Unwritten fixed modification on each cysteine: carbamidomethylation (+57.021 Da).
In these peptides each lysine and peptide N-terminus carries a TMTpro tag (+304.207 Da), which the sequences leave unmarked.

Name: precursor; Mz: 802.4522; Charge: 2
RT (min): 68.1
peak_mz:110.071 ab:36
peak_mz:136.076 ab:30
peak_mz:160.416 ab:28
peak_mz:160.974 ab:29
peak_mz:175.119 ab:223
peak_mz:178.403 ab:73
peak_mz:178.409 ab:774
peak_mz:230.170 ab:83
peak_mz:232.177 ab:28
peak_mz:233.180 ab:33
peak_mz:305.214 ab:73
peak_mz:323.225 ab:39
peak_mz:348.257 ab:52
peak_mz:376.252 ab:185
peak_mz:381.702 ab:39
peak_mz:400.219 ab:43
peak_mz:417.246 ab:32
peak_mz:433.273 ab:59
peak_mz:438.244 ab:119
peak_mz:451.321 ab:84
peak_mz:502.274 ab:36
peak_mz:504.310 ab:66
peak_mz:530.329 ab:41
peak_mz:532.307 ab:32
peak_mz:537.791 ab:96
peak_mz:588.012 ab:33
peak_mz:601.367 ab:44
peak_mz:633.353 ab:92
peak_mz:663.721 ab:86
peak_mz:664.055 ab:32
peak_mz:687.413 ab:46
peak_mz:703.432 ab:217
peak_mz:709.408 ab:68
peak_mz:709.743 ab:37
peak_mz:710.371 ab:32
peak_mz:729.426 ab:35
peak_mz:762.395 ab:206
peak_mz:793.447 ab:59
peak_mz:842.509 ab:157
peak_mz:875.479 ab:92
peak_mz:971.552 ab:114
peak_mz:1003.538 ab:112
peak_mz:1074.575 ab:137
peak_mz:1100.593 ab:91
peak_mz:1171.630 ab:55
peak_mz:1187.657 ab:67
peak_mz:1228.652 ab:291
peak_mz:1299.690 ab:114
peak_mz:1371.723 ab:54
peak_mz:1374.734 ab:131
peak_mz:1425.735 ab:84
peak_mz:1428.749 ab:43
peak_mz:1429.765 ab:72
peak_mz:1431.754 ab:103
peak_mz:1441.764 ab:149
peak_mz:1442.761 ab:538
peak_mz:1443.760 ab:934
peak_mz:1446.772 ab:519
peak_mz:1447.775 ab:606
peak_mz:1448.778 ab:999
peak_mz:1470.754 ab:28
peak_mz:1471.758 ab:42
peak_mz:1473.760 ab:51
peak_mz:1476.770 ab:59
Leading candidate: AGAEELQALLER (confidence 0.99)
Modified residues: only the fixed ones; Calculated mass: 1602.8902 Da; Intensity explained: 26%; Bond coverage: 10 of 11; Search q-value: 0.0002; Protein match: E3 ubiquitin-protein ligase UBR3 (UBR3, Q6ZT12); Residues: 46-57; Order not fixed by the main ion series: L10-E11
Peak identities: 175.12: y1, 417.25: y3, 530.33: y4, 601.37: y5, 729.43: y6, 842.51: y7, 971.55: y8, 1100.59: y9, 1171.63: y10, 1228.65: y11, 376.25: b1, 433.27: b2, 504.31: b3, 633.35: b4, 762.40: b5, 875.48: b6, 1003.54: b7, 1074.58: b8, 1187.66: b9, 400.22: y3-NH3, 348.26: a1, 793.45: parent-H2O++, 305.21: tag ion

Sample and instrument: Taxonomy: Homo sapiens. Sample details: strain: HCT116; material: cell lysate; extract: soluble fraction after 48-58 °C heat gradient; multiplexed treatments: water control, O-acetyl-ADP-ribose, ADP-ribose, nicotinamide, NAD, AMP (1 mM each). Protease used: trypsin. For these measurements the instrument was Orbitrap Fusion Lumos and fragmentation was done by HCD.